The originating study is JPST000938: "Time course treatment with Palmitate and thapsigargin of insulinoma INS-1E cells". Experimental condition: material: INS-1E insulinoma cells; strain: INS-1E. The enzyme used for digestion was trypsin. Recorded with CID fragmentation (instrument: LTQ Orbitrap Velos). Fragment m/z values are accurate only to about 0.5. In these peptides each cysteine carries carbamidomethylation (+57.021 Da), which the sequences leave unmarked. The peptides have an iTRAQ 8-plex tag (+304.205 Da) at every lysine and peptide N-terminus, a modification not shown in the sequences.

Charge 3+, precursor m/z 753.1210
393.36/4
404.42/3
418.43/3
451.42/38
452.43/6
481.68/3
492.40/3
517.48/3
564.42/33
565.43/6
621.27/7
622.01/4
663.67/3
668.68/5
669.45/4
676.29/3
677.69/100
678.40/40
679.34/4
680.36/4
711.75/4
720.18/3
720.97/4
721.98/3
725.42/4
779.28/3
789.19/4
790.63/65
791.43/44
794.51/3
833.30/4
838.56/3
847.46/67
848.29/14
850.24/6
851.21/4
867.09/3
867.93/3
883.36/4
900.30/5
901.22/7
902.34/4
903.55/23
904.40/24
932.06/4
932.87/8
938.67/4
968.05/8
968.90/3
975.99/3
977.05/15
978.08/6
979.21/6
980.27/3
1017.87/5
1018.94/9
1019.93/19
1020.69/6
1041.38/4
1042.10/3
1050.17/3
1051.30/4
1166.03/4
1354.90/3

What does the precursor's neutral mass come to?
2256.341 Da, from (m/z − 1.00728) × 3.

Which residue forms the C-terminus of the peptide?
Residue: lysine (K).

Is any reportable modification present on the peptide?
Nope.

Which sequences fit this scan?
IVDGPDPENIILILK
Reliability: confident

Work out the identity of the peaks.
451.42 y_1
564.42 y_2
677.69 y_3
790.63 y_4
903.55 y_5
418.43 b_1
517.48 b_2
1354.90 b_10
847.46 b_13^2
904.40 b_14^2
565.43 y_2+i

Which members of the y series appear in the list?
y1, y2, y3, y4 and y5.

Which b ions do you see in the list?
b1, b2, b10, b13 and b14.

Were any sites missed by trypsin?
Count: 0.

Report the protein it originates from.
DnaJ heat shock protein family (Hsp40) member C13 (Dnajc13, A0A8I6AFJ7, Rattus norvegicus), residues 1368 to 1382.